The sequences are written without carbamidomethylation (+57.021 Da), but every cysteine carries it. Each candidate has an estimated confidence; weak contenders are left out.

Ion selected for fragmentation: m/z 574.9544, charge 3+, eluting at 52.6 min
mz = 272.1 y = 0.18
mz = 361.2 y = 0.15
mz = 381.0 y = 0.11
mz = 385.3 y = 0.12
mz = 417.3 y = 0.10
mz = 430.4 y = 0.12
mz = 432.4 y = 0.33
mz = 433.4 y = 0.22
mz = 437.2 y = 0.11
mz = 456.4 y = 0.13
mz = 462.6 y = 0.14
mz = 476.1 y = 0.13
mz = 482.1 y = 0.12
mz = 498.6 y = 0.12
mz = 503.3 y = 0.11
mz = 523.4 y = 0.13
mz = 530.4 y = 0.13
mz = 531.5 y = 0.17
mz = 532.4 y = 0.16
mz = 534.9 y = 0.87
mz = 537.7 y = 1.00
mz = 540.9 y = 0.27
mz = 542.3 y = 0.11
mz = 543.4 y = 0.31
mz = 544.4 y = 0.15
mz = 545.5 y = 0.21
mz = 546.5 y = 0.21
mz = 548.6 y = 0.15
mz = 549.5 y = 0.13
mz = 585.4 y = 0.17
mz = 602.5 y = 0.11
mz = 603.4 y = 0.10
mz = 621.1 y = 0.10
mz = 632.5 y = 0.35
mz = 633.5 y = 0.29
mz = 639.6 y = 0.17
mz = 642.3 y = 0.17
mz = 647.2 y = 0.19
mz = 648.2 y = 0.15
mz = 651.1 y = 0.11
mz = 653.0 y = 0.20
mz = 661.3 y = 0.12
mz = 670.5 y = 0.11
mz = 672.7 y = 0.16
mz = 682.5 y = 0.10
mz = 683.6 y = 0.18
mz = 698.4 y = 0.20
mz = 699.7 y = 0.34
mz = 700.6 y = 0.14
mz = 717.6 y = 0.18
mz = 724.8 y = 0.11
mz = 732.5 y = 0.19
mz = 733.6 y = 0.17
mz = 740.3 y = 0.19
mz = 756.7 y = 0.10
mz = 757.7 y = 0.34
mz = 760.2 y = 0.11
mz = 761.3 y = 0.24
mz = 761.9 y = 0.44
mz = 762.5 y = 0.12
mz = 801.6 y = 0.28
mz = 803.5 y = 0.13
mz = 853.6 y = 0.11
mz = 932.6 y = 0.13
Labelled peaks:
- y8(2+), 482.1
- b5, 503.3
- b10(2+) or y9(2+), 546.5
- y5, 632.5
- b7, 761.3
- y13(2+), 761.9
Interpretation: LSQSSEEAMKLCLAR
Conf.: leaning, 75%
Close rivals: -
Measured neutral mass: 1721.841 Da

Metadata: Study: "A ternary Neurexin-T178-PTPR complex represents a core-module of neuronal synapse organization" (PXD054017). Species in the dataset: Mus musculus and Rattus norvegicus. Sample conditions: material: brain membrane fraction; genotype: NRX3 knockout; treatment: affinity purification with anti-NRX3; method: Orbitrap Elite, CID top10. Enzymatic digestion was performed using trypsin. Acquired with CID fragmentation. Expect fragment mass errors of up to 0.5 m/z.